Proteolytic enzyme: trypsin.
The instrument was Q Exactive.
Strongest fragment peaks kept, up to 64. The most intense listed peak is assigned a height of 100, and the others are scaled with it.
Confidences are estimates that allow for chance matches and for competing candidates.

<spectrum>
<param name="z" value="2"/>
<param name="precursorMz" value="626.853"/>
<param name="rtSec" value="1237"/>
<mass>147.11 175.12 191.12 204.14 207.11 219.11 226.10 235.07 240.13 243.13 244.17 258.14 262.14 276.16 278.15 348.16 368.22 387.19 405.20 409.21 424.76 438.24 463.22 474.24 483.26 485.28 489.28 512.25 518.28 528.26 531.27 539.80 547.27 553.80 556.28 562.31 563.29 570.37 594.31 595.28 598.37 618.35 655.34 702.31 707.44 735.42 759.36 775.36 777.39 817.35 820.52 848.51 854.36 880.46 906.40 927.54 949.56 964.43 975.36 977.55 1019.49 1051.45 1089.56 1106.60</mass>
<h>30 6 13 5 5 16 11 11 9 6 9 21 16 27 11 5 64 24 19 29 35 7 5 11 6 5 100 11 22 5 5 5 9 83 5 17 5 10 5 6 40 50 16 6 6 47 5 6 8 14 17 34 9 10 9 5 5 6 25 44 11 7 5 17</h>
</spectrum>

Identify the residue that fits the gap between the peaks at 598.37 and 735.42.
Measured gap 137.05 versus residue mass 137.06: a match to histidine (H).

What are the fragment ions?
147.11 (y1); 243.13 (internal LE); 258.14 (y2-H2O); 276.16 (y2); 368.22 (b6 2+); 387.19 (y3-H2O); 405.20 (y3); 424.76 (b7 2+); 483.26 (y8-H2O 2+); 485.28 (b4); 489.28 (b8 2+); 518.28 (y4); 539.80 (y9-H2O 2+); 553.80 (b9 2+); 570.37 (a5); 598.37 (b5); 618.35 (parent-NH3 2+); 655.34 (y5); 735.42 (b6); 820.52 (a7); 848.51 (b7); 977.55 (b8); 1089.56 (b9-NH3); 1106.60 (b9)

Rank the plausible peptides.
RLNTIHLEEK 99%

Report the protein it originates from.
Clathrin light chain 1 (At2g20760, Q9SKU1), residues 116 to 125 (other genes whose proteins hold it: 2).

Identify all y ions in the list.
y1, y2, y3, y4 and y5.

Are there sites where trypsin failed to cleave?
1, located after R1.